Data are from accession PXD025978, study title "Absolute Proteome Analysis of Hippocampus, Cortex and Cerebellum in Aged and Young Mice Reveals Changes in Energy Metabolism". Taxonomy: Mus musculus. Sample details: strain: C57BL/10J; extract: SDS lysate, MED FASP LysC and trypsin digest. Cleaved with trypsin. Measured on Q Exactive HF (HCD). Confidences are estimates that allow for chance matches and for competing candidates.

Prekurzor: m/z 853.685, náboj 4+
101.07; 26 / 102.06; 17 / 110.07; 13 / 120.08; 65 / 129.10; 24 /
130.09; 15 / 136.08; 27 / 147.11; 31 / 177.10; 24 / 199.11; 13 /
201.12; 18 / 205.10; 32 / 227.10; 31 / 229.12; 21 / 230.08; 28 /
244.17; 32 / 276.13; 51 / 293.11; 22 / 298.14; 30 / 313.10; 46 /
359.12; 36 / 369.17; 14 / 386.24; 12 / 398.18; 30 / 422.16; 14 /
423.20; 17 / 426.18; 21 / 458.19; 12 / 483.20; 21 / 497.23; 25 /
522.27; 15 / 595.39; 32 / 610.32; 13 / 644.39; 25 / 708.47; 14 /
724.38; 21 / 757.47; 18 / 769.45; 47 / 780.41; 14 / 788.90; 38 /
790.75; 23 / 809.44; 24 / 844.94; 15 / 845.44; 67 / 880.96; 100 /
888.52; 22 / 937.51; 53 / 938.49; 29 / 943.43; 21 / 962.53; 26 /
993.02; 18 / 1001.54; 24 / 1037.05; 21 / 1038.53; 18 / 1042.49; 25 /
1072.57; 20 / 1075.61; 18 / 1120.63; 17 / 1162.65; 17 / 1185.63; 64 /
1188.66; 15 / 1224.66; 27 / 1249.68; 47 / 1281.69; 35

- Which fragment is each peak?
  147.11 = y1, 644.39 = y6, 757.47 = y7, 888.52 = y8, 1188.66 = y11, 724.38 = y13 2+, 788.90 = y14 2+, 845.44 = y15 2+, 880.96 = y16 2+, 937.51 = y17 2+, 1001.54 = y18 2+, 1037.05 = y19 2+, 1072.57 = y20 2+, 1185.63 = y22 2+, 790.75 = y22 3+, 205.10 = b2, 276.13 = b3, 423.20 = b4, 522.27 = b5, 943.43 = b8, 1042.49 = b9, 129.10 = y1-H2O, 130.09 = y1-NH3, 993.02 = y18-NH3 2+, 177.10 = a2, 199.11 = internal-PE-CO, 201.12 = internal-VE-CO, 227.10 = internal-PE, 229.12 = internal-VE, 293.11 = internal-EY, 298.14 = internal-PEA, 422.16 = internal-EYE, 497.23 = internal-PEAAQ, 610.32 = internal-PEAAQL, 101.07 = imm Q, 102.06 = imm E, 120.08 = imm F, 136.08 = imm Y

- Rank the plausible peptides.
  GFAFVEYEVPEAAQLALEQMNSVMLGGRNIK (0.99)

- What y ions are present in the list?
  y1, y6, y7, y8, y11, y13, y14, y15, y16, y17, y18, y19, y20 and y22.